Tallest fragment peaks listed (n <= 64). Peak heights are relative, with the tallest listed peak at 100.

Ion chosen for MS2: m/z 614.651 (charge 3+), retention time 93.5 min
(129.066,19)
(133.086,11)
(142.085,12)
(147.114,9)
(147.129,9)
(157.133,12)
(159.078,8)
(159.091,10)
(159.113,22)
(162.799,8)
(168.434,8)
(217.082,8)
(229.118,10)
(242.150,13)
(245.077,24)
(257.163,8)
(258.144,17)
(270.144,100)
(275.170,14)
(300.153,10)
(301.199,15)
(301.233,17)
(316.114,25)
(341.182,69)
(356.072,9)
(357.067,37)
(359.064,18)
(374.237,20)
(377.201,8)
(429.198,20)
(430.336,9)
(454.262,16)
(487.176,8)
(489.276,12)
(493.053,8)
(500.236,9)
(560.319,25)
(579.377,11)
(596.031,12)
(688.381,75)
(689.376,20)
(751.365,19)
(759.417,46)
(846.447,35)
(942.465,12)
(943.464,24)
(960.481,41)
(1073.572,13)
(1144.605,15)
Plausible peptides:
- [+27.9949]-IQALDEALNSAGAWVQK | fairly high
PTMs: formylation on the N-terminus | Calculated monoisotopic mass: 1840.9319 Da | Explained intensity: 73% | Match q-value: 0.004 | Protein match: Putative lipoprotein (PBR_0668, D8DZR1) | Residues: 414-430 | Protein's organism: Segatella baroniae | Order not shown by the fragments: D5-E6, G12-A13
Fragment annotation: {"129.066": "AG internal", "142.085": "b1", "147.114": "y1", "159.078": "SA internal", "159.091": "Imm-W", "217.082": "DE-CO internal", "229.118": "LD internal", "242.150": "a2", "245.077": "DE internal", "257.163": "y2-H2O", "258.144": "y2-NH3", "270.144": "b2", "275.170": "y2", "300.153": "ALD internal", "316.114": "DEA internal", "341.182": "b3", "374.237": "y3", "429.198": "ALDE internal", "454.262": "b4", "560.319": "y4", "688.381": "y6", "751.365": "b7-H2O", "759.417": "y7", "846.447": "y8", "942.465": "y9-H2O", "943.464": "y9-NH3", "960.481": "y9", "1073.572": "y10", "1144.605": "y11"}

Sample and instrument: The sample was obtained from Segatella baroniae B14. Sample details: strain: B14; material: cells; medium: M2-B. Proteolysis: trypsin. How were the spectra acquired? On Q Exactive HF, using HCD.